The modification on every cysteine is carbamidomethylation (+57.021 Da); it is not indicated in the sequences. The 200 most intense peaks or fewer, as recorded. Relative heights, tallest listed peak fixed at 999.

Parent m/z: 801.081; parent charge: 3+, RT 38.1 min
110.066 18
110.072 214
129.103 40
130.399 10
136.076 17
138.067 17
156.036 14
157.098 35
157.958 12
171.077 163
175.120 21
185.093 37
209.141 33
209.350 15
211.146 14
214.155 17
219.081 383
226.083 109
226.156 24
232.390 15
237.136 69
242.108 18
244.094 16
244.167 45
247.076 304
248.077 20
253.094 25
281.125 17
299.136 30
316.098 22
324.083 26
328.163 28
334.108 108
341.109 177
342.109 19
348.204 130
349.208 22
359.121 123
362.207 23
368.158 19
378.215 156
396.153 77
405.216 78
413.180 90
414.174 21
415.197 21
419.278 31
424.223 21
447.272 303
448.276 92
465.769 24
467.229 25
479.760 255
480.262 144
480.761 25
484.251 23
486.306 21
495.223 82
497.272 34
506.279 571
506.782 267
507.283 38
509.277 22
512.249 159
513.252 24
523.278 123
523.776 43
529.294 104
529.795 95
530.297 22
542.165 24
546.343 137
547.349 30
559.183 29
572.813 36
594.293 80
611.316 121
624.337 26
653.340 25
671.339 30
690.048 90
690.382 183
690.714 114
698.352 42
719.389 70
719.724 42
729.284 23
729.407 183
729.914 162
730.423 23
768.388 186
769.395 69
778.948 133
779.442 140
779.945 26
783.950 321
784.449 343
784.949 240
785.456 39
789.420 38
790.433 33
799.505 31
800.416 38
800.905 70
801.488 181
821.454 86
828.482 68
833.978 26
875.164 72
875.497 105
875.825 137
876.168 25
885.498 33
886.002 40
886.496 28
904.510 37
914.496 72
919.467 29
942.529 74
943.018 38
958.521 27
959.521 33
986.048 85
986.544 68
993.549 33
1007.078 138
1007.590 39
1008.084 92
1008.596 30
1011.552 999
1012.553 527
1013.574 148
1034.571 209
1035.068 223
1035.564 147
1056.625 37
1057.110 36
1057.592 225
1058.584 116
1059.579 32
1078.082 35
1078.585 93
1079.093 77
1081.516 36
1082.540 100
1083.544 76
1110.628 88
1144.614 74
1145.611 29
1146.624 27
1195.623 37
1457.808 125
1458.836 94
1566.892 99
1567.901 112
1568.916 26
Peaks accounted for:
| m/z | ion |
|---|---|
| 244.167 | y2+ |
| 486.306 | y4+ |
| 914.496 | y8+ |
| 1011.552 | y9+ |
| 506.279 | y9++ |
| 1110.628 | y10+ |
| 624.337 | y11++ |
| 1457.808 | y13+ |
| 729.407 | y13++ |
| 778.948 | y14++ |
| 828.482 | y15++ |
| 885.498 | y16++ |
| 942.529 | y17++ |
| 986.048 | y18++ |
| 1034.571 | y19++ |
| 690.048 | y19+++ |
| 1078.082 | y20++ |
| 247.076 | b2+ |
| 334.108 | b3+ |
| 129.103 | y1-H2O+ |
| 226.156 | y2-H2O+ |
| 993.549 | y9-H2O+ |
| 497.272 | y9-H2O++ |
| 316.098 | b3-H2O+ |
| 219.081 | a2+ |
| 281.125 | internal-PSN-H2O |
| 299.136 | internal-PSN |
| 328.163 | internal-NNV |
| 348.204 | internal-PIH |
| 413.180 | internal-PSNN |
| 415.197 | internal-SNNV |
| 447.272 | internal-VPIH |
| 512.249 | internal-PSNNV |
| 611.316 | internal-PSNNVV |
| 671.339 | internal-PTTENK |
| 110.072 | H immonium |
| 248.077 | b2+ M+1 |
| 349.208 | internal-PIH M+1 |
| 448.276 | internal-VPIH M+1 |
| 506.782 | y9++ M+1 |
| 507.283 | y9++ M+2 |
| 513.252 | internal-PSNNV M+1 |
| 690.382 | y19+++ M+1 |
| 690.714 | y19+++ M+2 |
| 729.914 | y13++ M+1 |
| 886.002 | y16++ M+1 |
| 986.544 | y18++ M+1 |
| 1012.553 | y9+ M+1 |
| 1035.068 | y19++ M+1 |
| 1035.564 | y19++ M+2 |
Best hit: DMSPSNNVVPIHVPPTTENKPK [0.99]
Modified residues: none
Elemental formula: C104H169N29O34S
Monoisotopic mass: 2400.2107 Da
Explained intensity: 49%
Backbone bonds with an ion: 14 of 21
Taxon: Homo sapiens
Precursor neutral mass: 2400.221 Da
Residues the ladder does not order: D1-M2, P10-I11, P15-E18, N19-K20, P21-K22

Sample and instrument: Organism: Homo sapiens. Fragmented using HCD.